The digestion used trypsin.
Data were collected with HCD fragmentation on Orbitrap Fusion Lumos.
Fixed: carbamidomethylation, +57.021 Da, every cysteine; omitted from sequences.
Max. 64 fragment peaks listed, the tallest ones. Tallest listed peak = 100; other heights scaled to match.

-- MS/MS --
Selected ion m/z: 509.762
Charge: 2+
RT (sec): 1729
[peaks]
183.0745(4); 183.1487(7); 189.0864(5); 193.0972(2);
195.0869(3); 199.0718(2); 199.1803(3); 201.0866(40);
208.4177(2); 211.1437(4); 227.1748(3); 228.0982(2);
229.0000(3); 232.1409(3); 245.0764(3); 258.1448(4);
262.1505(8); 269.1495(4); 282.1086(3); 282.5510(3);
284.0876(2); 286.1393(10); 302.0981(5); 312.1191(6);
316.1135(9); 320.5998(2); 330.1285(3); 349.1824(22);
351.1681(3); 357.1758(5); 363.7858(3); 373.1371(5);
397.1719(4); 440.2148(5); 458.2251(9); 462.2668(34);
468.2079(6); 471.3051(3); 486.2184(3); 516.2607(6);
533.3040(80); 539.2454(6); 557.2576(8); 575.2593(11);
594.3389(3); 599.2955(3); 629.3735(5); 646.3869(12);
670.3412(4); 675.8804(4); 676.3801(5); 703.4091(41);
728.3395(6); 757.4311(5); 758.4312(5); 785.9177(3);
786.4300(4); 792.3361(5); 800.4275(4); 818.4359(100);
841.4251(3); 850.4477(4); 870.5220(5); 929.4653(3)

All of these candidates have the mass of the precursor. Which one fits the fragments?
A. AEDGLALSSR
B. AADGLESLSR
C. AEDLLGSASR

Choice A, AEDGLALSSR.

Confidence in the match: almost certain
Interpreted peaks:
m/z 183.0745: b2-H2O
m/z 201.0866: b2
m/z 245.0764: internal ED
m/z 262.1505: y2
m/z 284.0876: internal EDG-H2O
m/z 286.1393: internal DGL
m/z 302.0981: internal EDG
m/z 316.1135: b3
m/z 349.1824: y3
m/z 357.1758: internal DGLA
m/z 373.1371: b4
m/z 458.2251: a5
m/z 462.2668: y4
m/z 468.2079: b5-H2O
m/z 486.2184: b5
m/z 533.3040: y5
m/z 539.2454: b6-H2O
m/z 557.2576: b6
m/z 646.3869: y6
m/z 670.3412: b7
m/z 703.4091: y7
m/z 800.4275: y8-H2O
m/z 818.4359: y8
m/z 929.4653: y9-H2O